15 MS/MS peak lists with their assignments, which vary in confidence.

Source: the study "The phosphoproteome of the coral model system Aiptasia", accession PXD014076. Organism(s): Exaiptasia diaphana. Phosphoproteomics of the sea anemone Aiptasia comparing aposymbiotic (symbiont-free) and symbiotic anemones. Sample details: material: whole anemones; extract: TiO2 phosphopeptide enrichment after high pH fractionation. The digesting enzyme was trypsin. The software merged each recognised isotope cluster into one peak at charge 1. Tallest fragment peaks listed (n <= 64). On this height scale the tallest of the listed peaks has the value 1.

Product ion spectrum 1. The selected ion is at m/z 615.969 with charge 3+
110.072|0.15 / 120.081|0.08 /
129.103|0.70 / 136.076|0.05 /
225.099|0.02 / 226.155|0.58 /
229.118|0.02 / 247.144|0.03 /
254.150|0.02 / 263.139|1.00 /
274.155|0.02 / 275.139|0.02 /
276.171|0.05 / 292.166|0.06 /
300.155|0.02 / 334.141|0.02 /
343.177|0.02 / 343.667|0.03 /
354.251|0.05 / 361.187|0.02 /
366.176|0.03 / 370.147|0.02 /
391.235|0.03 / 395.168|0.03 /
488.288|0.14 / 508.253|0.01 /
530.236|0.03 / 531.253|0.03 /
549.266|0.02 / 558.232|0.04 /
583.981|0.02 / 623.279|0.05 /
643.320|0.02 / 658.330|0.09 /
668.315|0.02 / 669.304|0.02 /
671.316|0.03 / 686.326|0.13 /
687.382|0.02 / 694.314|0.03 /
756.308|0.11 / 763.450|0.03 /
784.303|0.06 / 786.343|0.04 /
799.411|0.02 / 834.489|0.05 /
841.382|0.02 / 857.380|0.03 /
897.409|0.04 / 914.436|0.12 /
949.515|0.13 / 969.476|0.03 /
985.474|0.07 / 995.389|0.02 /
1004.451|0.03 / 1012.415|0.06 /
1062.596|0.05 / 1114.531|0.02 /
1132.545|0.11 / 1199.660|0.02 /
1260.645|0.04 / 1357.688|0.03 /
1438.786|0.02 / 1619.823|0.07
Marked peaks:
* 263.139 = y2 +PF
* 391.235 = y3 +K
* 488.288 = y4 +P
* 763.450 = y6 +FK
* 834.489 = y7 +A
* 949.515 = y8 +D
* 1062.596 = y9 +L
* 1199.660 = y10 +H
* 292.166 = b2 +KY
* 784.303 = b6
* 1012.415 = b8 +LD
* 1619.823 = y14-H3PO4
* 274.155 = b2-H2O
* 275.139 = b2-NH3
* 361.187 = b3-H3PO4
* 549.266 = b5-H3PO4
* 686.326 = b6-H3PO4
* 343.667 = b6-H3PO4(2+)
* 799.411 = b7-H3PO4
* 914.436 = b8-H3PO4
* 995.389 = b8-NH3
* 985.474 = b9-H3PO4
* 1132.545 = b10-H3PO4
* 1260.645 = b11-H3PO4
* 1357.688 = b12-H3PO4
* 756.308 = a6
* 225.099 = internal SH
* 226.155 = internal KP
* 229.118 = internal LD
* 276.171 = internal FK
* 300.155 = internal LDA
* 334.141 = internal DAF
* 354.251 = internal KPK
* 366.176 = internal HLD
* 110.072 = imm H
* 120.081 = imm F
* 136.076 = imm Y
Assignment: KYS(ph)TSHLDAFKPKPF
Certainty: fair
Alternatives: KYSTS(ph)HLDAFKPKPF (speculative); KYST(ph)SHLDAFKPKPF (speculative)
Source protein: Uncharacterized protein (A0A913XAP5)

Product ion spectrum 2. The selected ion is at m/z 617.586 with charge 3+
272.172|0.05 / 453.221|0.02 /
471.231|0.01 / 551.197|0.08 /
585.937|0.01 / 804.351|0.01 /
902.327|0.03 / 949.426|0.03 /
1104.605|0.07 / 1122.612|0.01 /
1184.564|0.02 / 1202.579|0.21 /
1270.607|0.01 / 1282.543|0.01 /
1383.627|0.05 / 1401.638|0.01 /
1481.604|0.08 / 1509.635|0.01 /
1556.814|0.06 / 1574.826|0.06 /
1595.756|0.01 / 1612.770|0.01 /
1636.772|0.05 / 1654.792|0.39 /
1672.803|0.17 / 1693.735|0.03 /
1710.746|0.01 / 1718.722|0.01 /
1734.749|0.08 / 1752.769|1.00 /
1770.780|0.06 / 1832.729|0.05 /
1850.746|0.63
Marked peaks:
* 272.172 = y2 +PR
* 949.426 = y7
* 1202.579 = y9 +PR
* 902.327 = b7
* 1104.605 = y9-H3PO4
* 1184.564 = y9-H2O
* 1509.635 = y12-H3PO4
* 551.197 = b5-H3PO4
* 804.351 = b7-H3PO4
* 1481.604 = b12-H3PO4
* 1850.746 = precursor
Assignment: SRS(ph)AS(ph)PRPERQS(ph)PR
Certainty: tentative
Alternatives: S(ph)RSAS(ph)PRPERQS(ph)PR (speculative)

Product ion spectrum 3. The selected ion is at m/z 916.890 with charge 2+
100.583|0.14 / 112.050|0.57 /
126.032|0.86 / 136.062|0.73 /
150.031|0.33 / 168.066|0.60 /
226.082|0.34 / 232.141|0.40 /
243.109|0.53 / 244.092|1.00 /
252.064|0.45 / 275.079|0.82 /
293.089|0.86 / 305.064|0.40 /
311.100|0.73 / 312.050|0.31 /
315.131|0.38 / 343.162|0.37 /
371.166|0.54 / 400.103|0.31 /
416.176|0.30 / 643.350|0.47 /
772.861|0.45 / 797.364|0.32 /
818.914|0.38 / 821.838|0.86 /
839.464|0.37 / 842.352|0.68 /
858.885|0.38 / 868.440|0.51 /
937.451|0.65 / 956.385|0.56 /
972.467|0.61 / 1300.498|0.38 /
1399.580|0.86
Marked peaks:
* 232.141 = y2 +GR
* 937.451 = y9
* 243.109 = b2 +NQ
* 371.166 = b3 +Q
* 643.350 = y7-H3PO4
* 839.464 = y9-H3PO4
* 226.082 = b2-NH3
* 797.364 = b7-H3PO4
* 343.162 = a3
Assignment: NQQSQQT(ph)PVTGS(ph)IAGR picked at isotope +1
Certainty: tentative
Alternatives: NQQS(ph)QQTPVTGS(ph)IAGR picked at isotope +1 (speculative); NQQSQQT(ph)PVT(ph)GSIAGR picked at isotope +1 (speculative); NQQS(ph)QQTPVT(ph)GSIAGR picked at isotope +1 (speculative)
Source protein: Uncharacterized protein (A0A913XH33)

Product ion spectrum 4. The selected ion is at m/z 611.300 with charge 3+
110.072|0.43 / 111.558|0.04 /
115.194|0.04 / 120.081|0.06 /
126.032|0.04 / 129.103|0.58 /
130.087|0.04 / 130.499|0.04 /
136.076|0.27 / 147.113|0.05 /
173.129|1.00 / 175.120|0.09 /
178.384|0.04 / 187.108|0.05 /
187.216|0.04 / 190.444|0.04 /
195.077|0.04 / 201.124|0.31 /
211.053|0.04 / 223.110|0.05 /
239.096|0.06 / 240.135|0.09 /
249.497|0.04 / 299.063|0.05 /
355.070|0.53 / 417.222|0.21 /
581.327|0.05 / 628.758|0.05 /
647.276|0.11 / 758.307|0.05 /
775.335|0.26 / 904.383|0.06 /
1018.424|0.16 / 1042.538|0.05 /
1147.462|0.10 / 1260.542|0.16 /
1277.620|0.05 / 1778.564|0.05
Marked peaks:
* 175.120 = y1 +R
* 417.222 = y3 +QN
* 647.276 = y5 +DD
* 775.335 = y6 +Q
* 904.383 = y7 +E
* 1018.424 = y8 +N
* 1147.462 = y9 +E
* 1260.542 = y10 +L
* 201.124 = b2 +SL
* 758.307 = y6-NH3
* 173.129 = a2
Assignment: SLIEKLENEQDDQNR picked at isotope +1
Certainty: firm
Modifications: none | Share of listed intensity explained: 46% | Backbone bonds with an ion: 9 of 14 | Source protein: Uncharacterized protein (A0A913Y7U2)

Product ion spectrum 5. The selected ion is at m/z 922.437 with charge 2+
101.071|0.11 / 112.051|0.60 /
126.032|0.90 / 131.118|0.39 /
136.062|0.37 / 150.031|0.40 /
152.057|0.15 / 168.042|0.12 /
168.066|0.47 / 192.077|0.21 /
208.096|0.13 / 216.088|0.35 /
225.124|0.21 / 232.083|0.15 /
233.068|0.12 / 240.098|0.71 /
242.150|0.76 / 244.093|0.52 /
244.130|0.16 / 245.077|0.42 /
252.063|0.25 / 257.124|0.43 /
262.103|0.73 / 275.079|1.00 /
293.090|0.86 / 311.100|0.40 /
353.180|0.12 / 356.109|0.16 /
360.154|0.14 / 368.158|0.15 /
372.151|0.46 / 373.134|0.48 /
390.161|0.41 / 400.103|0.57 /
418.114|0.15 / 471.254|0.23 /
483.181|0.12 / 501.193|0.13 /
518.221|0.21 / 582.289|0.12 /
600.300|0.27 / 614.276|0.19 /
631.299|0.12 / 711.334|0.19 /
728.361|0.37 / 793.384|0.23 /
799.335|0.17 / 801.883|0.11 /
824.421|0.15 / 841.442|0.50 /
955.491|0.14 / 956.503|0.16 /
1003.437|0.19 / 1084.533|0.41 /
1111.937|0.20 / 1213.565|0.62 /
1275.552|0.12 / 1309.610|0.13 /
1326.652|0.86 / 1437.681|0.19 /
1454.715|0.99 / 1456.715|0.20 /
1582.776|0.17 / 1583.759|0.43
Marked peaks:
* 262.103 = y2 +QD
* 390.161 = y3 +Q
* 518.221 = y4 +Q
* 631.299 = y5 +L
* 1003.437 = y8 +NEE
* 244.130 = b2 +DK
* 471.254 = b4 +NI
* 600.300 = b5 +E
* 728.361 = b6 +Q
* 841.442 = b7 +L
* 955.491 = b8 +N
* 1084.533 = b9 +E
* 1213.565 = b10 +E
* 1326.652 = b11 +L
* 1454.715 = b12 +Q
* 1582.776 = b13 +Q
* 244.093 = y2-H2O
* 245.077 = y2-NH3
* 372.151 = y3-H2O
* 373.134 = y3-NH3
* 501.193 = y4-NH3
* 614.276 = y5-NH3
* 582.289 = b5-H2O
* 711.334 = b6-NH3
* 824.421 = b7-NH3
* 1309.610 = b11-NH3
* 1437.681 = b12-NH3
* 242.150 = internal QL
* 257.124 = internal QQ
* 101.071 = imm Q
* 956.503 = b8 iso1
Assignment: DKNIEQLNEELQQQD
Certainty: firm
Modifications: none | Share of listed intensity explained: 50% | Backbone bonds with an ion: 11 of 14 | Specificity: one end was not made by the enzyme

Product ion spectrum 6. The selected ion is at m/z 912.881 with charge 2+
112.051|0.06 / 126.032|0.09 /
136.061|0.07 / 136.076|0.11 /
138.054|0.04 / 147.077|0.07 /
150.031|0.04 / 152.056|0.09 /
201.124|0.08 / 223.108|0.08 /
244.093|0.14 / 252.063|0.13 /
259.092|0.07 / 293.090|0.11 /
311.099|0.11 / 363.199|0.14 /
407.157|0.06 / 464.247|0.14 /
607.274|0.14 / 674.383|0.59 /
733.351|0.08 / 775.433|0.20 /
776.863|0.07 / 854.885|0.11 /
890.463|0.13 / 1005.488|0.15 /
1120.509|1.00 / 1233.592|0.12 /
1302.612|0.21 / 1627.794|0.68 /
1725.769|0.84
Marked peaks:
* 363.199 = y3 +STR
* 464.247 = y4 +T
* 674.383 = y6 +PL
* 775.433 = y7 +T
* 890.463 = y8 +D
* 1005.488 = y9 +D
* 1120.509 = y10 +D
* 1233.592 = y11 +I
* 1302.612 = y12-H3PO4
* 733.351 = y13-H3PO4(2+)
* 776.863 = y14-H3PO4(2+)
* 244.093 = b3-H2O
* 407.157 = b4-H2O
* 607.274 = b6-H3PO4
* 147.077 = a2
* 136.076 = imm Y
Assignment: SSSYS(ph)IDDDTPLTSTR
Certainty: fair
Alternatives: SSS(ph)YSIDDDTPLTSTR (speculative)

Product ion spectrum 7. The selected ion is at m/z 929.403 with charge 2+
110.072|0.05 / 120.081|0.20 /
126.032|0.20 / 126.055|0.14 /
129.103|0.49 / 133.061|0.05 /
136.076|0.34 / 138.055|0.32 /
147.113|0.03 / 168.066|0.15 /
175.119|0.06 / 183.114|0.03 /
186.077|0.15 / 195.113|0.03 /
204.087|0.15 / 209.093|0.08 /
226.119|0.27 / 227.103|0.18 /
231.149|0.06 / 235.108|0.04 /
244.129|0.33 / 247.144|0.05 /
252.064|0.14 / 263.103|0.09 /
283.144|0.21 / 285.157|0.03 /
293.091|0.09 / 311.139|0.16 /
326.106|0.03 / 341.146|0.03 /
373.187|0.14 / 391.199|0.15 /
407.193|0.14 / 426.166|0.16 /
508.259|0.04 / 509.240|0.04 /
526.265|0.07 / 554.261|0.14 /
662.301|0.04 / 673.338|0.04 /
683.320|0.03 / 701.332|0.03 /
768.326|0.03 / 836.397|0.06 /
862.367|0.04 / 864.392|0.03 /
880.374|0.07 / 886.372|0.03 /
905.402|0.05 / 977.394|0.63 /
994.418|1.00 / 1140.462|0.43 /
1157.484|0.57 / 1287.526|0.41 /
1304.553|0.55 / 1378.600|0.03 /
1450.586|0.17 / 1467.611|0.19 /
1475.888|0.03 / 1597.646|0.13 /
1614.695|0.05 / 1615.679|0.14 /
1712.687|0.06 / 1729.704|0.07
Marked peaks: nothing assigned
Assignment: unassigned

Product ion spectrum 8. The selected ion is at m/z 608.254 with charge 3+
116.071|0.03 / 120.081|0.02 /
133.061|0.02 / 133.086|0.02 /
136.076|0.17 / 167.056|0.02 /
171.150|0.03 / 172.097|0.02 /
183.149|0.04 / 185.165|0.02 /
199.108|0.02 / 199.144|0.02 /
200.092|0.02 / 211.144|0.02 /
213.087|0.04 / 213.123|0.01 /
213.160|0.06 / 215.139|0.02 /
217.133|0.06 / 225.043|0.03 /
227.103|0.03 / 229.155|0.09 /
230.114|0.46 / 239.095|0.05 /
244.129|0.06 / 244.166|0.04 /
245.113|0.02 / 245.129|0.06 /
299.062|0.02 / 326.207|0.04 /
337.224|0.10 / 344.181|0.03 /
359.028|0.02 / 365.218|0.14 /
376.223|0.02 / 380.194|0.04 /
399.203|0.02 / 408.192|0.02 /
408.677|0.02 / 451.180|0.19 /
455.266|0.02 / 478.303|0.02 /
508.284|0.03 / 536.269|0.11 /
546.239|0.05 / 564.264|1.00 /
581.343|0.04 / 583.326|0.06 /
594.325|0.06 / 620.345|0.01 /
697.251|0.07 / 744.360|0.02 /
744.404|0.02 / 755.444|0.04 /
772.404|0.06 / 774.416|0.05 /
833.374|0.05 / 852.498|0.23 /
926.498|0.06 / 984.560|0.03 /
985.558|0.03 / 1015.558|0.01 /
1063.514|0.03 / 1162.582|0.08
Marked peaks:
* 116.071 = y1 +P
* 230.114 = y2 +N
* 564.264 = b4
* 213.087 = y2-NH3
* 546.239 = b4-H2O
* 120.081 = imm F
Assignment: FTEWFFS(ph)NVEQPNP picked at isotope +1
Certainty: speculative

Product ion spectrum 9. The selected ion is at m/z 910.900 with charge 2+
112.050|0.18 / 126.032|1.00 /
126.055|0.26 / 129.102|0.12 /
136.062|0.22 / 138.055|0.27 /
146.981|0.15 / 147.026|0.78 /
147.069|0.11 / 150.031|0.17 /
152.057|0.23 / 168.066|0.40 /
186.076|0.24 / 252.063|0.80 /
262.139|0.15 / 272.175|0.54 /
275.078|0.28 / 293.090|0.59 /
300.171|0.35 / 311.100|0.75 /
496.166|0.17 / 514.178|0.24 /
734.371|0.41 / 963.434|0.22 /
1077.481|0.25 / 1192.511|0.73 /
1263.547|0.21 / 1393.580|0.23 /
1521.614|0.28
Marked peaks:
* 262.139 = y2 +DK
* 734.371 = y8
* 963.434 = y10 +NN(deam)
* 1077.481 = y11 +N
* 1192.511 = y12 +D
* 1263.547 = y13 +A
* 1521.614 = y15 +EE
* 300.171 = b2 +WL
* 129.102 = y1-H2O
* 272.175 = a2
Assignment: WLEEADNNN(deam)GSSGALDK
Certainty: good
Modifications: deamidation on N9 | Share of listed intensity explained: 32% | Backbone bonds with an ion: 7 of 16 | Source protein: POU domain protein (A0A913XBY8)

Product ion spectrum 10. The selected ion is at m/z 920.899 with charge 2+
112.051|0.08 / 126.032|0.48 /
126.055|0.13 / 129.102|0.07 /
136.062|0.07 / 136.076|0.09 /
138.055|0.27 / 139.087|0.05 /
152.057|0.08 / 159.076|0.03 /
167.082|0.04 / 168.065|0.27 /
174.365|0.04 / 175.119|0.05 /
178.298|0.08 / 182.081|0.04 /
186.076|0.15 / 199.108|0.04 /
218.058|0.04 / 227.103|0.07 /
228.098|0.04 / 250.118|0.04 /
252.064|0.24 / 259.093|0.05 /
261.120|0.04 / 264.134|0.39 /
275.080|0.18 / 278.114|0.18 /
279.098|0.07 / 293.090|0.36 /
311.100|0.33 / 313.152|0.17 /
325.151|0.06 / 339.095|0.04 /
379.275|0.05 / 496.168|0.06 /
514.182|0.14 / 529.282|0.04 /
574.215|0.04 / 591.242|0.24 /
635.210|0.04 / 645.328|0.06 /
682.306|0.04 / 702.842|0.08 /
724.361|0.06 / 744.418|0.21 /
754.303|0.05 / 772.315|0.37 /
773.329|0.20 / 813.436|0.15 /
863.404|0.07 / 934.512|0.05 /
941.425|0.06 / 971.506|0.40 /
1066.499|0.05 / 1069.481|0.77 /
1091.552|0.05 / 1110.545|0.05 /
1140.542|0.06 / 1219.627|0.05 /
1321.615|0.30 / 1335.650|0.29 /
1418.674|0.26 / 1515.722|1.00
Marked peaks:
* 182.081 = y1 +Y
* 574.215 = y4 +NYD
* 772.315 = y6 +PT
* 1321.615 = y11
* 1418.674 = y12 +P
* 1515.722 = y13 +P
* 159.076 = b2 +SA
* 773.329 = b7
* 941.425 = b9 +PA
* 1069.481 = b10 +Q
* 279.098 = y2-H2O
* 754.303 = y6-H2O
* 228.098 = b3-H3PO4
* 325.151 = b4-H3PO4
* 971.506 = b10-H3PO4
* 682.306 = b13-H2O(2+)
* 313.152 = internal PTN
* 591.242 = internal PTNYD
* 136.076 = imm Y
Assignment: SAS(ph)PPPRPAQPTNYDY
Certainty: good
Modifications: phosphorylation on S3 | Share of listed intensity explained: 44% | Backbone bonds with an ion: 9 of 15 | Source protein: Tight junction protein ZO-1-like (A0A913X555) | Specificity: one end was not made by the enzyme

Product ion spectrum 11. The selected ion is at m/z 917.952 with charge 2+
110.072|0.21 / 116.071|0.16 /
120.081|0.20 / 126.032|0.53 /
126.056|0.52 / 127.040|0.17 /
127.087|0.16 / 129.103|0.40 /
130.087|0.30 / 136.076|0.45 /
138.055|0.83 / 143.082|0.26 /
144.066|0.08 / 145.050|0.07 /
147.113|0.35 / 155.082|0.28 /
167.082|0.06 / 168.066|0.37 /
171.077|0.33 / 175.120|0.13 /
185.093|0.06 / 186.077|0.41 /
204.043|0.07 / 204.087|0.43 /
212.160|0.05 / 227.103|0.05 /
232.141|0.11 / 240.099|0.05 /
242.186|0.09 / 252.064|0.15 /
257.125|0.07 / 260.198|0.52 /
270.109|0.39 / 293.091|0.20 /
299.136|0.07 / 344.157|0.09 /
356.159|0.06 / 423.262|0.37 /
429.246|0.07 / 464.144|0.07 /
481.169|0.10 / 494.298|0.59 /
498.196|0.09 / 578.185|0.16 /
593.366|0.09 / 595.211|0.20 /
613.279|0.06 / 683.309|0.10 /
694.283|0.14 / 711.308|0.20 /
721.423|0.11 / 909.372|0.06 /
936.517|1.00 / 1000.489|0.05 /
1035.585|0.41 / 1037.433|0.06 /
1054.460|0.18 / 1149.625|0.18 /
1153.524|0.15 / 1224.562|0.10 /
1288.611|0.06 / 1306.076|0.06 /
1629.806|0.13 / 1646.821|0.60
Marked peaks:
* 147.113 = y1 +K
* 260.198 = y2 +L
* 423.262 = y3 +Y
* 494.298 = y4 +A
* 593.366 = y5 +V
* 721.423 = y6 +Q
* 936.517 = y8 +SQ
* 1035.585 = y9 +V
* 1149.625 = y10 +N
* 1646.821 = y15
* 129.103 = y1-H2O
* 130.087 = y1-NH3
* 242.186 = y2-H2O
* 1629.806 = y15-NH3
* 171.077 = b2-H2O
* 270.109 = internal PGD
* 344.157 = internal SQQ
* 498.196 = internal PGDNN
* 136.076 = imm Y
Assignment: STPGDNNNVSQQVAYLK
Certainty: firm
Modifications: none | Share of listed intensity explained: 46% | Backbone bonds with an ion: 10 of 16 | Source protein: Rootletin-like coiled-coil domain-containing protein (A0A913X998) | Specificity: one end was not made by the enzyme

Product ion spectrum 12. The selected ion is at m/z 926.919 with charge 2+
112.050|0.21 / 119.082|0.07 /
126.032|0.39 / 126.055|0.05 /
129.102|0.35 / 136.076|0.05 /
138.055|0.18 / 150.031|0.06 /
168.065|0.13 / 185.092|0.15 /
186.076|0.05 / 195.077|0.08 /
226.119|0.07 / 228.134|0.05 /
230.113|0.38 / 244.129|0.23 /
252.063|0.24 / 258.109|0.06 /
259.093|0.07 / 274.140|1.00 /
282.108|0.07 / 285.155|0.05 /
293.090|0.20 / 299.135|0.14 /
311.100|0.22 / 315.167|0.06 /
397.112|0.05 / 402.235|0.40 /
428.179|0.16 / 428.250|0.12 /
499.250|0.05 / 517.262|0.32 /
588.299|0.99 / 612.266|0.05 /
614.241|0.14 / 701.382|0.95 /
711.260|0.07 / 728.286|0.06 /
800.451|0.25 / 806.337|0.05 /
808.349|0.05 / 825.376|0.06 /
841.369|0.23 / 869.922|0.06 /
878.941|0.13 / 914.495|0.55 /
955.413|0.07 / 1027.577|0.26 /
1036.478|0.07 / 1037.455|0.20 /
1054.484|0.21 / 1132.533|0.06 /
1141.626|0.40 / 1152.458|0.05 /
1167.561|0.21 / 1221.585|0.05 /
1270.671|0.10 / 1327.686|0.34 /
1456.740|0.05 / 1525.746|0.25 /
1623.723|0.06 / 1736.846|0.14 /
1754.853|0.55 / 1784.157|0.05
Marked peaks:
* 274.140 = y3 +PSA
* 402.235 = y4 +K
* 517.262 = y5 +D
* 588.299 = y6 +A
* 701.382 = y7 +L
* 800.451 = y8 +V
* 914.495 = y9 +N
* 1027.577 = y10 +L
* 1141.626 = y11 +N
* 1270.671 = y12 +E
* 1327.686 = y13 +G
* 1456.740 = y14 +E
* 1623.723 = y15 +S(ph)
* 230.113 = b2 +TQ
* 397.112 = b3 +S(ph)
* 1152.458 = b10
* 499.250 = y5-H2O
* 1525.746 = y15-H3PO4
* 299.135 = b3-H3PO4
* 428.179 = b4-H3PO4
* 614.241 = b6-H3PO4
* 728.286 = b7-H3PO4
* 841.369 = b8-H3PO4
* 955.413 = b9-H3PO4
* 1054.484 = b10-H3PO4
* 1167.561 = b11-H3PO4
* 185.092 = internal PS
* 228.134 = internal NL
* 244.129 = internal DK
* 315.167 = internal ADK
* 428.250 = internal LADK
Assignment: TQS(ph)EGENLNVLADKPSA
Certainty: firm
Modifications: phosphorylation on S3 | Share of listed intensity explained: 66% | Backbone bonds with an ion: 13 of 16 | Source protein: Uncharacterized protein (A0A913WX59) | Specificity: one end was not made by the enzyme

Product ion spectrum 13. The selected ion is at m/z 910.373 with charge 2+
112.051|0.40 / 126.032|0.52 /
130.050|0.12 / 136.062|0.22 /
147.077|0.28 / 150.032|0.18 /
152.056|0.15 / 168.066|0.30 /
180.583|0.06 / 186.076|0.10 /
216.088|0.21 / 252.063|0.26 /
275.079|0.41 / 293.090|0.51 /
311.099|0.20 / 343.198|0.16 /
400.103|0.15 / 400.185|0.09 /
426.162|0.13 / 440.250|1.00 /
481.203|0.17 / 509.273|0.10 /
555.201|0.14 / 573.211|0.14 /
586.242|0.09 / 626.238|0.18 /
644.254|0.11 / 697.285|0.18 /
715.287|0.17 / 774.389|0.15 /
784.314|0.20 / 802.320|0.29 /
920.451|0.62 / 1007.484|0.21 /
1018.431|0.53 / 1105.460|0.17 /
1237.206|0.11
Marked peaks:
* 147.077 = y1 +Q
* 343.198 = y3 +PV
* 440.250 = y4 +P
* 1018.431 = y9
* 1105.460 = y10 +S
* 573.211 = b6
* 644.254 = b7 +A
* 715.287 = b8 +A
* 802.320 = b9 +S
* 130.050 = y1-NH3
* 509.273 = y5-H3PO4
* 920.451 = y9-H3PO4
* 1007.484 = y10-H3PO4
* 426.162 = b5-H2O
* 555.201 = b6-H2O
* 626.238 = b7-H2O
* 697.285 = b8-H2O
* 784.314 = b9-H2O
Assignment: EGEGAEAASPGEQS(ph)PPVQ
Certainty: good
Modifications: phosphorylation on S14 | Share of listed intensity explained: 52% | Backbone bonds with an ion: 7 of 17 | Specificity: one end was not made by the enzyme

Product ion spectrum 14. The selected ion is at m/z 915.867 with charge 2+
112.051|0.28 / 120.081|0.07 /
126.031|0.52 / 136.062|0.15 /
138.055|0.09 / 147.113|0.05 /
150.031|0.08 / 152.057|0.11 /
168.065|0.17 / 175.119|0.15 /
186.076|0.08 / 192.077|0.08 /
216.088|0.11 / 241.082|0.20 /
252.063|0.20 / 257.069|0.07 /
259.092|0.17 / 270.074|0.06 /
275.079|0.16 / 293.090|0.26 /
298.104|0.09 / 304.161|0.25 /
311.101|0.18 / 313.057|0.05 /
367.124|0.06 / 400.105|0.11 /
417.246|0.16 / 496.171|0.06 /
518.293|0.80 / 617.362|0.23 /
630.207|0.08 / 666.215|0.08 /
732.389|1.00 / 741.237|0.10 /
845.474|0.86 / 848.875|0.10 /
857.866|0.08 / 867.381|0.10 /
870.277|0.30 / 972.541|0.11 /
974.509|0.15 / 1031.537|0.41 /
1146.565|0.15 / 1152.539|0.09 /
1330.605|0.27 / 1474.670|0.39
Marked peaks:
* 175.119 = y1 +R
* 304.161 = y2 +E
* 417.246 = y3 +I
* 518.293 = y4 +T
* 617.362 = y5 +V
* 732.389 = y6 +D
* 845.474 = y7 +I
* 974.509 = y8 +E
* 1031.537 = y9 +G
* 1146.565 = y10 +D
* 259.092 = b2 +EE
* 1330.605 = y12-H3PO4
* 1474.670 = y14-H3PO4
* 241.082 = b2-H2O
* 298.104 = b3-H2O
Assignment: EEGSDS(ph)DGEIDVTIER
Certainty: fair
Alternatives: EEGS(ph)DSDGEIDVTIER (speculative)
Source protein: Uncharacterized protein (A0A913Y7U2)

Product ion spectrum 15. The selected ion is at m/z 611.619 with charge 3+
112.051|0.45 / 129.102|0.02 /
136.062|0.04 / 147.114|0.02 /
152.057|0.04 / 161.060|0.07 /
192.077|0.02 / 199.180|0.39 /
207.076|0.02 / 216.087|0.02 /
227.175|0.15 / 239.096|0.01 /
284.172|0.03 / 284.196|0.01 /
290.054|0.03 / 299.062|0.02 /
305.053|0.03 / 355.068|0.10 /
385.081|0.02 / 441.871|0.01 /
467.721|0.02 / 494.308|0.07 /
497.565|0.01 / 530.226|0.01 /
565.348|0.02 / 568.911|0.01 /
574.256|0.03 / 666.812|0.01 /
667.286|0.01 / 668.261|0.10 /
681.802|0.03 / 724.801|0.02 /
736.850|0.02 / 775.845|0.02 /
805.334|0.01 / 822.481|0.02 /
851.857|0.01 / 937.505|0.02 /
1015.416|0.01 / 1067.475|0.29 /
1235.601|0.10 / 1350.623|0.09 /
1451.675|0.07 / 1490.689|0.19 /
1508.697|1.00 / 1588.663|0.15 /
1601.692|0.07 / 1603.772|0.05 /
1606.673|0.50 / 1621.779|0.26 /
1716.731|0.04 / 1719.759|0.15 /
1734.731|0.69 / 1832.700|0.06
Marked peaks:
* 147.114 = y1 +K
* 284.172 = y2 +H
* 494.308 = y4 +PL
* 565.348 = y5 +A
* 822.481 = y7 +EK
* 937.505 = y8 +D
* 667.286 = y12(2+)
* 724.801 = y13(2+) +D
* 1606.673 = y15 +GT
* 1719.759 = y16 +L
* 227.175 = b2 +IL
* 284.196 = b3 +G
* 129.102 = y1-H2O
* 1235.601 = y12-H3PO4
* 1350.623 = y13-H3PO4
* 1508.697 = y15-H3PO4
* 1588.663 = y15-H2O
* 1621.779 = y16-H3PO4
* 851.857 = y16-NH3(2+)
* 1451.675 = b15-H3PO4
* 199.180 = a2
Assignment: ILGTDGS(ph)GDDEKAPLHK
Certainty: firm
Modifications: phosphorylation on S7 | Share of listed intensity explained: 55% | Backbone bonds with an ion: 11 of 16 | Source protein: Sodium/calcium exchanger membrane region domain-containing protein (A0A913XSM6) | Specificity: one end was not made by the enzyme